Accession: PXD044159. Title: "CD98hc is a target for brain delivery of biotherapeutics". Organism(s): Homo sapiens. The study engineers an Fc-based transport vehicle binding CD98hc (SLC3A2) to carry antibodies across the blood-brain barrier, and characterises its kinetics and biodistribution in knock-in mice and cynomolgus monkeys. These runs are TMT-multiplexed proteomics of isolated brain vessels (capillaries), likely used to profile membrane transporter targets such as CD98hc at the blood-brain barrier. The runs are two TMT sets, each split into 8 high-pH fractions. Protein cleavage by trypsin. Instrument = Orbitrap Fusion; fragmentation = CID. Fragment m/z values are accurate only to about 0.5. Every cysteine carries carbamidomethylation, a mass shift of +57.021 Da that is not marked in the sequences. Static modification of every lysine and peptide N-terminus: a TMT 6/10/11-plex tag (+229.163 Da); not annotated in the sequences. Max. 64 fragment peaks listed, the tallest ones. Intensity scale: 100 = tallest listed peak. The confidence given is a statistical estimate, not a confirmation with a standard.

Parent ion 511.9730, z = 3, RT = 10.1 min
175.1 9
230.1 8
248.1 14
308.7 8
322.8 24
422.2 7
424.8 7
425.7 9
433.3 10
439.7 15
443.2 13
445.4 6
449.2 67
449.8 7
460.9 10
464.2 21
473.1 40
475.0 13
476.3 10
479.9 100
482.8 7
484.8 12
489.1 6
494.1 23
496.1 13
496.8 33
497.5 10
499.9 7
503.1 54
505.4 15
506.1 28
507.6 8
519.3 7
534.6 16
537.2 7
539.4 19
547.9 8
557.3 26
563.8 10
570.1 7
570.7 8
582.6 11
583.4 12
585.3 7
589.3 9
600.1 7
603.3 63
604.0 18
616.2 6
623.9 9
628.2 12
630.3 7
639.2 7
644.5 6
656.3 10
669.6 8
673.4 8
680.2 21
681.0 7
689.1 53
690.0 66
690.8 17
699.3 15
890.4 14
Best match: GKPHAQQPGR
Assignment confidence: very strong
Modified residues: only the fixed ones
From protein: Metabotropic glycine receptor (GPR158, Q5T848)
Residues: 42-51
Peak identities: 175.1 [y1] | 322.8 [b2²⁺] | 506.1 [p-H2O³⁺] | 539.4 [b6²⁺] | 585.3 [y5] | 603.3 [b7²⁺] | 644.5 [b2] | 656.3 [y6] | 680.2 [b9²⁺] | 890.4 [y8]